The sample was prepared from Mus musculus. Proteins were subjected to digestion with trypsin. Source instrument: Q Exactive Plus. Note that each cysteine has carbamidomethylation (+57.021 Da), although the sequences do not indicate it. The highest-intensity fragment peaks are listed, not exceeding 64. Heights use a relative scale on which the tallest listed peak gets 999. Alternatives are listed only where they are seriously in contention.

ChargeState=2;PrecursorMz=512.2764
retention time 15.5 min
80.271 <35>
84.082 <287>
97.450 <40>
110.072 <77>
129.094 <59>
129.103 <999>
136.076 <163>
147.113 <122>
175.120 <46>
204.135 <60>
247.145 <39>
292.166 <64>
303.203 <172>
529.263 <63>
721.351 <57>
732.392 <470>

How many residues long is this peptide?
Length: 9 residues.

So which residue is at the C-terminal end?
Lysine (K)

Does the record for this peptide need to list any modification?
No, none.

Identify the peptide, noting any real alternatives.
YKGKEDVGK
Confidence: secure, 98%
Competing matches: none close

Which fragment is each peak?
84.082 = imm(K-NH3) | 129.103 = y1-H2O | 136.076 = imm(Y) | 147.113 = y1 | 204.135 = y2 | 292.166 = b2 | 303.203 = y3 | 529.263 = y5-H2O | 721.351 = b6 | 732.392 = y7

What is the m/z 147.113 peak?
m/z 147.113 corresponds to y1, i.e. the last residue (K), charge 1+.

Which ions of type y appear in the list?
y1, y2, y3 and y7.